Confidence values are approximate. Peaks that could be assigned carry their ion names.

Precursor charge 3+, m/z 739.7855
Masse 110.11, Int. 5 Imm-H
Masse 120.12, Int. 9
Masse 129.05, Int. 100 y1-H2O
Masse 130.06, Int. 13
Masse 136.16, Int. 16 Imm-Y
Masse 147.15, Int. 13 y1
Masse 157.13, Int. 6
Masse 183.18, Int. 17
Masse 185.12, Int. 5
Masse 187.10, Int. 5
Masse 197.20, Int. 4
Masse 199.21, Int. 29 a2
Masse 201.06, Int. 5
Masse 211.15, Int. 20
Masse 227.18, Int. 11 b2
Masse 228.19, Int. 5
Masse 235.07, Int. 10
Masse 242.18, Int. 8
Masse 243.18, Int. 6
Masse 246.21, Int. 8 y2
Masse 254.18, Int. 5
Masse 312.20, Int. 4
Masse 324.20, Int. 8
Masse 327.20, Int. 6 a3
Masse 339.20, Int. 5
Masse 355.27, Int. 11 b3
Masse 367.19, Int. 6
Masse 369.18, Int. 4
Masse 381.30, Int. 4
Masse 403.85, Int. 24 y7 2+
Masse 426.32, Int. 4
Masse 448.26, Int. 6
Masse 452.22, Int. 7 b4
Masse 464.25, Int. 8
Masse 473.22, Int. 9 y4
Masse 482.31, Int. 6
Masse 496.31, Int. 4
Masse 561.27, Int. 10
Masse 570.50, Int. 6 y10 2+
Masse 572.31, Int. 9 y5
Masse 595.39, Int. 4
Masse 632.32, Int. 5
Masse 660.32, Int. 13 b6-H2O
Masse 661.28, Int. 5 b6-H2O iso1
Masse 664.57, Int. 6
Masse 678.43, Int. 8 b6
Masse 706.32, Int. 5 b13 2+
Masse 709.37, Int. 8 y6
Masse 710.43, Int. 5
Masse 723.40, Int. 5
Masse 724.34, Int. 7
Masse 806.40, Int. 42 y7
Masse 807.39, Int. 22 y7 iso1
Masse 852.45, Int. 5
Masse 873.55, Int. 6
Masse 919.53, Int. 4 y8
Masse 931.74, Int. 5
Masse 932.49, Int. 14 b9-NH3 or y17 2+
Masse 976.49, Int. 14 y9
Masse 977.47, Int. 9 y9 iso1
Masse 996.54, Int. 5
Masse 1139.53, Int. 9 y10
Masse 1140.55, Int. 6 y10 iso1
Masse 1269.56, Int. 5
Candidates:
1) LIKPLLGTLEYGLPHVNLVK: very high, 99%
Error: +2.3 ppm
Explained intensity: 63%
Bond coverage: 13 of 19
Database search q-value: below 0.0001
Precursor neutral mass: 2216.335 Da
Order not shown by the fragments: G7-E10, N17-L18

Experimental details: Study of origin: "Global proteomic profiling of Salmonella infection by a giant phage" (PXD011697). In terms of species, the sample is from Salmonella phage SPN3US. Sample conditions: material: cells; medium: M9CA medium with glucose. The protease used was trypsin. For these measurements the instrument was Orbitrap Fusion Lumos. Low-resolution MS/MS; allow 0.5 m/z on fragment masses.